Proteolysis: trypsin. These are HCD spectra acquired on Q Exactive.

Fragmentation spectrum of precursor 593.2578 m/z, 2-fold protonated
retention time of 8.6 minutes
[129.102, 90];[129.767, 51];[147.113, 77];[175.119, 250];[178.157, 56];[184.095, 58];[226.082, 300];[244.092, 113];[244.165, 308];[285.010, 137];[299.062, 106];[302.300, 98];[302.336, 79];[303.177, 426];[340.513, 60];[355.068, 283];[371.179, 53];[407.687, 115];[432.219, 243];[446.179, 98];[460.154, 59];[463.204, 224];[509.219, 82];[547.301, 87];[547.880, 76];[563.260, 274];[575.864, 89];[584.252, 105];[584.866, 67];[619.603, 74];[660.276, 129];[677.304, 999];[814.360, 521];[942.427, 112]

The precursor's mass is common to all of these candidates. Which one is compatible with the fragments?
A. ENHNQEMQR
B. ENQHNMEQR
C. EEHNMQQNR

B
Matching the b and y ions to the spectrum gives 5 for A, 9 for B and 1 for C.

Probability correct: 99%
Peak annotations: 677.30 -> y5; 814.36 -> y6; 303.18 -> y2; 226.08 -> b2-H2O; 563.26 -> y4; 175.12 -> y1; 432.22 -> y3; 463.20 -> y7-NH3 2+; 660.28 -> y5-NH3; 407.69 -> y6 2+; 244.09 -> b2; 942.43 -> y7; 584.25 -> p-H2O 2+